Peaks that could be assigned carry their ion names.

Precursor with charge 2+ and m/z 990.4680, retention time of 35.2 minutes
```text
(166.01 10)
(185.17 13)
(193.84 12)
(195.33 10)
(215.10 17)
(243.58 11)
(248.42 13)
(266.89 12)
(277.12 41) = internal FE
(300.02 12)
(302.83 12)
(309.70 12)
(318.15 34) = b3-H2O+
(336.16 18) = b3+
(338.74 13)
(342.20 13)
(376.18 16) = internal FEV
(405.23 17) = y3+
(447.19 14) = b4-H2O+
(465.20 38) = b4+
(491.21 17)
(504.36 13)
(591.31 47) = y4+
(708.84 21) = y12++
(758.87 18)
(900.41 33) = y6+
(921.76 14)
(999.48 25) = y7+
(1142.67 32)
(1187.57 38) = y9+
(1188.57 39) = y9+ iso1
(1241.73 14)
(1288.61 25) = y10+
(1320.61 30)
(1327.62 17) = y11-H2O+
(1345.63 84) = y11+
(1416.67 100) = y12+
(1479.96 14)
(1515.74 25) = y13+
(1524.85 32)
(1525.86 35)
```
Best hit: STFEVAGTSTVH[Carbamidomethyl]DWVMR (confidence 70%); alternatively something else (confidence 30%)
Neutral mass: 1978.921 Da

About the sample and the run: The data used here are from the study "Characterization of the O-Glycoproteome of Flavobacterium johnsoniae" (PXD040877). The biological source of the sample is Flavobacterium johnsoniae UW101. Cleavage enzyme: trypsin. The instrument used was Orbitrap Fusion Lumos.